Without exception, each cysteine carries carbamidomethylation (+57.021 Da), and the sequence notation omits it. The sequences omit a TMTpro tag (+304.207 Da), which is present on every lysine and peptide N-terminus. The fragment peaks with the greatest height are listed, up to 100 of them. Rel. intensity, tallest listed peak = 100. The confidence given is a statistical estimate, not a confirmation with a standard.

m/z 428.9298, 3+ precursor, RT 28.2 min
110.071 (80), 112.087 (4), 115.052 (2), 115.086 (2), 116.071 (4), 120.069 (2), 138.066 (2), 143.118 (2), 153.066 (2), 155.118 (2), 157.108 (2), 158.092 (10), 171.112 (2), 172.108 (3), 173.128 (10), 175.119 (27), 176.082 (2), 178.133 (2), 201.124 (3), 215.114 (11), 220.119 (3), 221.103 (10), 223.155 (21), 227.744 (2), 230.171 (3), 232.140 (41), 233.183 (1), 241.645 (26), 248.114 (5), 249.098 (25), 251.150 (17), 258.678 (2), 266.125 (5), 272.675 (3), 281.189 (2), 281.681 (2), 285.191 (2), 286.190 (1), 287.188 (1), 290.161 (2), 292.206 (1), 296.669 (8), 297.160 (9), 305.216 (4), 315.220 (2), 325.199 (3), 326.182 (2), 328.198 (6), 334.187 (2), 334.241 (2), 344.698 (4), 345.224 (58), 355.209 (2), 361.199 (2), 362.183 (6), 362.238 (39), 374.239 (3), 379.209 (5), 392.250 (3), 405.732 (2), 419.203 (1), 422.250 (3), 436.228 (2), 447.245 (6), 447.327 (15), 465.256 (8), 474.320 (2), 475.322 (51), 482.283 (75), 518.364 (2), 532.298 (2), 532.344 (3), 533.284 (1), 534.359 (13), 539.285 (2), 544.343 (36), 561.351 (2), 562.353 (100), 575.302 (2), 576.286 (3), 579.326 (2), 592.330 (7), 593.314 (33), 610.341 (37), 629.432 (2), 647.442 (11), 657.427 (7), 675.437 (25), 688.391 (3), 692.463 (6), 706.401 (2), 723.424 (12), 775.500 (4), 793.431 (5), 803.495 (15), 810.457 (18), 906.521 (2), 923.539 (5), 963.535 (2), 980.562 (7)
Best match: GLSLQHIGR
P(correct): 0.90
Could also be: GISGSAGK (0.05)
Modifications: only the fixed ones | Molecular formula: C50[13C]7H98N16[15N]2O15 | Calculated mass: 1283.7635 Da | Intensity explained: 83% | Backbone bonds with an ion: 8 of 8 | Precursor neutral mass: 1283.768 Da
Peak assignments for the leading candidate:
110.071 imm(H)
112.087 imm(R-NH3)
143.118 int(IG-CO)
157.108 y_1-H2O
158.092 y_1-NH3
171.112 int(IG)
173.128 int(LS-CO)
175.119 y_1
201.124 int(LS)
215.114 y_2-NH3
223.155 int(HI-CO)
232.140 y_2
241.645 y_4^2
251.150 int(HI)
266.125 int(QH)
297.160 y_5-NH3^2
305.216 tag ion
328.198 y_3-NH3
334.241 a_1
345.224 y_3
362.238 b_1
379.209 int(LQH)
405.732 y_7^2
436.228 int(QHIG)
447.327 a_2
465.256 y_4-NH3
475.322 b_2
482.283 y_4
534.359 a_3
544.343 b_3-H2O
562.353 b_3
593.314 y_5-NH3
610.341 y_5
647.442 a_4
657.427 b_4-H2O
675.437 b_4
706.401 y_6-NH3
723.424 y_6
775.500 a_5
793.431 y_7-NH3
803.495 b_5
810.457 y_7
906.521 y_8-NH3
923.539 y_8

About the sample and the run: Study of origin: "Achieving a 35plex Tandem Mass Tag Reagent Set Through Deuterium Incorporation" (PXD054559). Sample species: Homo sapiens. Recorded for this sample: material: cells. The digest was prepared with trypsin. Fragmentation: HCD.